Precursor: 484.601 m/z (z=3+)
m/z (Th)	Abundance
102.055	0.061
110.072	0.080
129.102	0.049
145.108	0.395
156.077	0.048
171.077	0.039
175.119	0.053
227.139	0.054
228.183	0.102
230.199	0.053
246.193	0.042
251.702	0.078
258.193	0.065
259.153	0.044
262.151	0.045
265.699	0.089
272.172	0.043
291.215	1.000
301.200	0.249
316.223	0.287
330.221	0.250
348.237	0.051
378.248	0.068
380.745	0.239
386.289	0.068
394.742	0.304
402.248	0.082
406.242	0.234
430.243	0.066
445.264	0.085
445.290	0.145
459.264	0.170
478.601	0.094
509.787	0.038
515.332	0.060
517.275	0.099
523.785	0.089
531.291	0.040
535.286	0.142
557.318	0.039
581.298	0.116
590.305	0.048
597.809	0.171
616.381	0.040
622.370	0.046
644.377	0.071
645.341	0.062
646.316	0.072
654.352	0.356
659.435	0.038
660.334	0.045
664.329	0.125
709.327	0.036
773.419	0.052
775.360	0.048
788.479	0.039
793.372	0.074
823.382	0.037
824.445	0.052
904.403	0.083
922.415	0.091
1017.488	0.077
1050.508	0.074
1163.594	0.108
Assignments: 291.215 (y1 +K(itraq4)) | 406.242 (y2 +D) | 535.286 (y3 +E) | 664.329 (y4 +E) | 793.372 (y5 +E) | 922.415 (y6 +E) | 597.809 (y7^2+ +K(itraq4)) | 258.193 (b1 +(itraq4)-L) | 265.699 (b2^2+ +K(itraq4)) | 659.435 (b3 +E) | 330.221 (b3^2+) | 788.479 (b4 +E) | 394.742 (b4^2+) | 459.264 (b5^2+ +E) | 523.785 (b6^2+ +E) | 581.298 (b7^2+ +D) | 517.275 (y3-H2O) | 646.316 (y4-H2O) | 775.360 (y5-H2O) | 904.403 (y6-H2O) | 230.199 (a1) | 478.601 (p-H2O^3+) | 402.248 (int(K(itraq4)E)) | 531.291 (int(K(itraq4)EE)) | 660.334 (int(K(itraq4)EEE)) | 102.055 (Imm-E) | 145.108 (intact tag)
Suggested sequence: (itraq4)-LK(itraq4)EEEEDK(itraq4)
Probability: 0.99
Mods: an iTRAQ 4-plex tag on the N-terminus, an iTRAQ 4-plex tag on K2 and an iTRAQ 4-plex tag on K8; Elemental formula: C54[13C]9H106N13[15N]3O22; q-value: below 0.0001; Species: Mus musculus; Observed mass: 1450.781 Da; Order not shown by the fragments: none

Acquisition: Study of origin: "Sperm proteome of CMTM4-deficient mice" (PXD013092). organism=Mus musculus. Sample details: material: sperm; itraq mix: Cmtm4 knockout and wild type. Proteolytic enzyme: trypsin. The experiment used Q Exactive as its mass spectrometer.